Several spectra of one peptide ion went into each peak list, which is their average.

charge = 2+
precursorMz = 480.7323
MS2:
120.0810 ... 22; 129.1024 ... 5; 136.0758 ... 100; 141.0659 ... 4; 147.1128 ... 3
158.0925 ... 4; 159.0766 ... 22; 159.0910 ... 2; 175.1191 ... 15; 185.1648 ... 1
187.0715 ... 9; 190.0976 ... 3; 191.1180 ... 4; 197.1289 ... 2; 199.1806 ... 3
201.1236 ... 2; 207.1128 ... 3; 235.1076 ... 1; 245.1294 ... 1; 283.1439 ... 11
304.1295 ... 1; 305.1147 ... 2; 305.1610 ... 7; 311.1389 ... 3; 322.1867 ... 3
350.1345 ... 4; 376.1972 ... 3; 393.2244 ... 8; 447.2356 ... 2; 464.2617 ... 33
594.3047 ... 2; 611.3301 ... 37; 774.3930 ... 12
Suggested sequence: DAYFAAFR
Confidence: confident
Formula: C46H61N11O12
Calculated mass: 959.4501 Da
Stretches of unproven order: D1-A2
Fragment ions:
- 175.1191: y1
- 322.1867: y2
- 393.2244: y3
- 464.2617: y4
- 611.3301: y5
- 774.3930: y6
- 187.0715: b2
- 350.1345: b3
- 158.0925: y1-NH3
- 305.1610: y2-NH3
- 376.1972: y3-NH3
- 447.2356: y4-NH3
- 594.3047: y5-NH3
- 159.0766: a2
- 207.1128: AY-CO internal
- 235.1076: AY internal
- 283.1439: YF-CO internal
- 311.1389: YF internal
- 120.0810: imm(F)
- 136.0758: imm(Y)

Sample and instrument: Organism of origin: Escherichia coli. The data were collected using HCD fragmentation.